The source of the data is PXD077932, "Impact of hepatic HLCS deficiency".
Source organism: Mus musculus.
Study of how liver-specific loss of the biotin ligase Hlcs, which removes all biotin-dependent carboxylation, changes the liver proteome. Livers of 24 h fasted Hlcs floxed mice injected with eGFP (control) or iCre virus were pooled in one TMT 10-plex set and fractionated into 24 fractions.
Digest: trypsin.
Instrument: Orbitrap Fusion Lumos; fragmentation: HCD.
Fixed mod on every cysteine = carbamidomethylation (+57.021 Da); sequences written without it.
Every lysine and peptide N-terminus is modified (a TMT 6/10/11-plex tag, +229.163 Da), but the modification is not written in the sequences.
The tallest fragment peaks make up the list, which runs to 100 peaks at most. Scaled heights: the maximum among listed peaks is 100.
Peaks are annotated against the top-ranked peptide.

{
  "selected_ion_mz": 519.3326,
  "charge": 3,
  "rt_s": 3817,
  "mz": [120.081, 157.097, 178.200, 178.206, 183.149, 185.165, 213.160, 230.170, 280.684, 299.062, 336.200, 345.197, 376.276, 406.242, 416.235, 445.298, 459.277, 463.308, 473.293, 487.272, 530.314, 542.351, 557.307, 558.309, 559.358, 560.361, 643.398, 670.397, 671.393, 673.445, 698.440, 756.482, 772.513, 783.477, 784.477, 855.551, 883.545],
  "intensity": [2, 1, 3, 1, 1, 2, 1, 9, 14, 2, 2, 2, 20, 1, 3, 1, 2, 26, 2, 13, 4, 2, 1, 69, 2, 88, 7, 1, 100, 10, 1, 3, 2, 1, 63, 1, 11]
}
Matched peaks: 376.276 [y1 +K] | 463.308 [y2 +S] | 560.361 [y3 +P] | 280.684 [y3^2+] | 673.445 [y4 +L] | 772.513 [y5 +V] | 345.197 [b1 +D] | 416.235 [b2 +A] | 487.272 [b3 +A] | 558.309 [b4 +A] | 671.393 [b5 +I] | 784.477 [b6 +L] | 883.545 [b7 +V] | 445.298 [y2-H2O] | 542.351 [y3-H2O] | 459.277 [a3] | 530.314 [a4] | 643.398 [a5] | 756.482 [a6] | 855.551 [a7] | 185.165 [internal LV-CO] | 213.160 [internal LV] | 230.170 [whole tag]
Suggested sequence: DAAAILVLPSK
Match probability: 99%
Precursor mass error: +0.6 ppm
Bonds covered: 10 of 10
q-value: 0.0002
Species: Mus musculus
Neutral mass: 1554.976 Da